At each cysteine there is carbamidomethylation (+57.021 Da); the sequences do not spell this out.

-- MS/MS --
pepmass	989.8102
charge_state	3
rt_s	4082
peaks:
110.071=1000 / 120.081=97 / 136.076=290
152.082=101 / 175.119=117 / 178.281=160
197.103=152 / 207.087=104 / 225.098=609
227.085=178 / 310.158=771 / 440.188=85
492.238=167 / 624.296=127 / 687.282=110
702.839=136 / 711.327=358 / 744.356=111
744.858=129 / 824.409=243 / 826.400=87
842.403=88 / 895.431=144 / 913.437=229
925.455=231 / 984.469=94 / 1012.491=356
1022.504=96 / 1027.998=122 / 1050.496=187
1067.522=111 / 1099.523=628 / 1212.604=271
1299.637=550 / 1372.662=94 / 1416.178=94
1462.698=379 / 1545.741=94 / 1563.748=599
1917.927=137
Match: HSSQTSTLAHK[Biotin]TYSLSSTLSSSSSTR (confidence 90%)
Mass error: +1.6 ppm
Backbone bonds with an ion: 16 of 25
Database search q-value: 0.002
Source protein: Cyclin-T1 (Ccnt1, Q9QWV9)
Residues: 546-571
Organism: Mus musculus
Neutral mass: 2966.409 Da
Peak annotations: {"110.071": "H immonium", "1099.523": "y11", "225.098": "b2", "1563.748": "y15", "1299.637": "y13", "1462.698": "y14", "711.327": "y7", "1012.491": "y10", "136.076": "Y immonium", "1212.604": "y12", "824.409": "y8", "925.455": "y9", "913.437": "b9", "1050.496": "b10", "492.238": "int(HK[Biotin])", "197.103": "a2", "895.431": "b9-H2O", "1917.927": "y16", "702.839": "b11 2+", "744.858": "b12-H2O 2+ 13C", "624.296": "y6", "1027.998": "y17 2+", "175.119": "y1", "744.356": "b12-H2O 2+", "207.087": "b2-H2O", "1022.504": "a10", "1545.741": "y15-H2O", "842.403": "b8", "440.188": "b4"}

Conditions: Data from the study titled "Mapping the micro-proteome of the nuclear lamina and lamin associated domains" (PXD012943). Biological source: Mus musculus. Proximity labelling (BioID with BioSITe peptide enrichment) in mouse fibroblasts maps proteins at the nuclear lamina and lamin-associated domains (LADs). Cells expressing BirA-m6A-tracer with DD-Dam-LMNB1 were grown with or without shield-1 ligand, and compared with LAP2β-BioID and BirA-m6A-tracer-only controls. Protein digestion was performed with trypsin. Instrument: LTQ Orbitrap (fragmentation by HCD).